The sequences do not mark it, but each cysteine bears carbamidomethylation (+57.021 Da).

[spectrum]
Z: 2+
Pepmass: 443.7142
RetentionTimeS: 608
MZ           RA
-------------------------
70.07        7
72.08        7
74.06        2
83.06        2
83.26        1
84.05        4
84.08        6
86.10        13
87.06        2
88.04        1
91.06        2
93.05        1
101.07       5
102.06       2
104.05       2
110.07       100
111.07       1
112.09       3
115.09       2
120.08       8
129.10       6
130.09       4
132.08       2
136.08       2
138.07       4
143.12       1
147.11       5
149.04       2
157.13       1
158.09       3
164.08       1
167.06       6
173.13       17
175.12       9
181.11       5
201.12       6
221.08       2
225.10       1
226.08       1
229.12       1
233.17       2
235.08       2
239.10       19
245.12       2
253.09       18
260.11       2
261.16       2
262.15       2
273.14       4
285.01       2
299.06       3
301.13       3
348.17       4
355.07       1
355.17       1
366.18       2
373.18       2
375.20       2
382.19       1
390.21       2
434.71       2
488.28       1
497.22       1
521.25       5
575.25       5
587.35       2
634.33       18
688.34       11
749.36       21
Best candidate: HDLMQSR
Assignment confidence: 99%
PTMs: none | Formula: C35H59N13O12S | Calculated mass: 885.4127 Da | Precursor error: +1.3 ppm | Share of listed intensity explained: 59% | Bonds covered: 6 of 6 | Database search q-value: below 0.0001
Peak labels:
84.05	Q-17 immonium
86.10	L/I immonium
88.04	D immonium
101.07	Q immonium
104.05	M immonium
110.07	H immonium
112.09	R-17 immonium
158.09	y1-17
175.12	y1
201.12	int(DL-28)
225.10	a2
229.12	int(DL)
235.08	b2-18
245.12	y2-17
253.09	b2
260.11	int(MQ)
262.15	y2
348.17	b3-18
366.18	b3
373.18	y3-17
390.21	y3
434.71	precursor-18^2
497.22	b4
521.25	y4
634.33	y5
749.36	y6
Probably co-isolated: HYVLNGGK, charge 2, m/z 444.24; its peaks: y1 147.11, y3 261.16, b2 301.13, y4 375.20, y5 488.28, y6 587.35

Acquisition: The digestion used trypsin. Tandem mass spectra were obtained by HCD.